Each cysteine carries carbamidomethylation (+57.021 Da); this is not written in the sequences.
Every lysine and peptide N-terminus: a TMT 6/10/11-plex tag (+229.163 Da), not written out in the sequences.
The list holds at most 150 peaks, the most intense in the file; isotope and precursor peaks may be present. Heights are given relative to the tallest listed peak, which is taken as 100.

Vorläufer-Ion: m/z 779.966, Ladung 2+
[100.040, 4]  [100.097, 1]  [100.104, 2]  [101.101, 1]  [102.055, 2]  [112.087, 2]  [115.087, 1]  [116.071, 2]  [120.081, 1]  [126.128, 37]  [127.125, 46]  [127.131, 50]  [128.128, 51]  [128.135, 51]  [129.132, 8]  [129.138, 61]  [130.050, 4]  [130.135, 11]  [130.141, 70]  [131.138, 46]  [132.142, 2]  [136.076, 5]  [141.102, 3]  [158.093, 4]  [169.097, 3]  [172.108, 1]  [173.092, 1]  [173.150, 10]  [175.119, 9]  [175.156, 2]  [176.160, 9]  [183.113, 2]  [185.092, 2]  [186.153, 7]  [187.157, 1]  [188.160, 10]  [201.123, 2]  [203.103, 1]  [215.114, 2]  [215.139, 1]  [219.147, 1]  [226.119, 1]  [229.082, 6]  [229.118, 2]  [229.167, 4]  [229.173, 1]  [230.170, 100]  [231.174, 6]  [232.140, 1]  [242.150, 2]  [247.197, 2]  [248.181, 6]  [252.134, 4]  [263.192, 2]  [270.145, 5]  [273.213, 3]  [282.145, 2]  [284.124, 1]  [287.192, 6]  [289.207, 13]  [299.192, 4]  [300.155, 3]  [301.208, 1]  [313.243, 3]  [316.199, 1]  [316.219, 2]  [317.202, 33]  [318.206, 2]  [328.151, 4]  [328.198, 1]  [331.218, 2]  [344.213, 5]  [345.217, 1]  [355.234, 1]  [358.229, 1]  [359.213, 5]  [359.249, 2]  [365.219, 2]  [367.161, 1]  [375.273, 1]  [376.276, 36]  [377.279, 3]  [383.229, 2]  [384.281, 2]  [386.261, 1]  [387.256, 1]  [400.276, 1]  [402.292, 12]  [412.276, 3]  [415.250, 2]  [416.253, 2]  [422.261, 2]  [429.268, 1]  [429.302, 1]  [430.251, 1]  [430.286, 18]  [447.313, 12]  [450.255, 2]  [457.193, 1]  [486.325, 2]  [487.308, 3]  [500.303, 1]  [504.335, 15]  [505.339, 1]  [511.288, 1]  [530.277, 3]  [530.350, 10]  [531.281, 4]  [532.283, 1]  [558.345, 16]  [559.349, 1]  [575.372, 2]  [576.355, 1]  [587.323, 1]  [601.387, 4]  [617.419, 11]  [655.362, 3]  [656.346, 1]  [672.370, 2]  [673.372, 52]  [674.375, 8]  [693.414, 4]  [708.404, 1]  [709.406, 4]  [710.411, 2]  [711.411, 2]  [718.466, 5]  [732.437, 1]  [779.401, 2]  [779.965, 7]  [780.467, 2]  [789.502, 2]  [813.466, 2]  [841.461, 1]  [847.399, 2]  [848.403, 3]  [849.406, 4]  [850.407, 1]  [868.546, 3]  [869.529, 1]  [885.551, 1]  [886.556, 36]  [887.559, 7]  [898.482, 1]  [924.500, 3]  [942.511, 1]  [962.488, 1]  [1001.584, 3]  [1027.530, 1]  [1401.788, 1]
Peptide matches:
#1 SLQDPATLQK: secure, 99%
Mods: only the fixed ones | Molecular formula: C63[13C]8H121N15[15N]2O21 | Share of listed intensity explained: 78% | Species: Emiliania huxleyi | Stretches of unproven order: none
Fragment annotation: y1 376.276 | y2 504.335 | y3 617.419 | y4 718.466 | y5 789.502 | y6 886.556 | y7 1001.584 | b1 317.202 | b2 430.286 | b3 558.345 | b4 673.372 | b6 841.461 | b7 942.511 | y1-17 359.249 | y2-18 486.325 | y2-17 487.308 | y6-18 868.546 | y6-17 869.529 | b2-18 412.276 | b4-18 655.362 | b4-17 656.346 | b7-18 924.500 | a1 289.207 | a2 402.292 | a3 530.350 | a6 813.466 | precursor(2+) 779.965 | PA-28 internal 141.102 | PA internal 169.097 | AT internal 173.092 | TL internal 215.139 | LQ internal 242.150 | PAT-18 internal 252.134 | PAT internal 270.145 | DPA internal 284.124 | PATL internal 383.229 | PATLQ internal 511.288 | tag ion 230.170 | reporter ion 126.128 | reporter ion 127.125 | reporter ion 127.131 | reporter ion 128.128 | reporter ion 128.135 | reporter ion 129.132 | reporter ion 129.138 | reporter ion 130.135 | reporter ion 130.141 | reporter ion 131.138 | reporter ion+i 132.142 | tag ion+i 231.174 | b1+i 318.206 | y1+i 377.279 | y2+i 505.339 | b3+i 559.349 | b4+i 674.375 | precursor(2+)+i 780.467 | y6+i 887.559

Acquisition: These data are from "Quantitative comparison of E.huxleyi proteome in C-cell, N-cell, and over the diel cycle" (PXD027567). Material from Emiliania huxleyi was analysed. Quantitative TMT proteomics of whole-cell Emiliania huxleyi proteome over a 24 hour light/dark cycle, and comparing calcifying C-cells with non-calcifying N-cells. The design samples time points across the diel cycle. The proteins had been digested by trypsin. Recorded with HCD fragmentation (instrument: Q Exactive HF).